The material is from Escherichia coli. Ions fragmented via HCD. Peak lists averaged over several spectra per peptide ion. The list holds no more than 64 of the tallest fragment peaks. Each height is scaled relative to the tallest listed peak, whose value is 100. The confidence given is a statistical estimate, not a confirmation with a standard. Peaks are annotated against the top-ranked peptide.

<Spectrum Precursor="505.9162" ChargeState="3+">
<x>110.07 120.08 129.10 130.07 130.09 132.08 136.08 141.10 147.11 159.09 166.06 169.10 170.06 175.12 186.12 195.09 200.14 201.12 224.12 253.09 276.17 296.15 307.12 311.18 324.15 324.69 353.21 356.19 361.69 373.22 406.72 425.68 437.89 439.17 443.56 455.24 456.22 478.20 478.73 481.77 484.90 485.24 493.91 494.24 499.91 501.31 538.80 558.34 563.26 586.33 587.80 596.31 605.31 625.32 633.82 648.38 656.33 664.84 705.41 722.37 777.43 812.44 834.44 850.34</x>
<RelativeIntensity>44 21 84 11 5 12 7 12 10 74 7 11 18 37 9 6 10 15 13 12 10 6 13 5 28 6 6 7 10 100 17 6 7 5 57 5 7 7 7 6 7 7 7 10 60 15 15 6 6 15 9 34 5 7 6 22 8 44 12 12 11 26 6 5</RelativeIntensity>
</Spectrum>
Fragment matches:
y1: 175.12
y2: 276.17
y3: 373.22
y4: 501.31
y5: 648.38
y5++: 324.69
y6: 777.43
b2: 324.15
b3: 439.17
y3-NH3: 356.19
y9-H2O++: 587.80
y10-H2O++: 656.33
b6-H2O: 850.34
b6-H2O++: 425.68
b8-H2O++: 563.26
a2: 296.15
p-H2O+++: 499.91
HD internal: 253.09
H immonium: 110.07
F immonium: 120.08
W immonium: 159.09
Putative peptide: WHDNK[Carboxymethyl]EFKPTR
Reliability: 99%
Modified residues: carboxymethylation on K5
Calculated monoisotopic mass: 1514.7266 Da
Intensity explained: 45%
Organism: Escherichia coli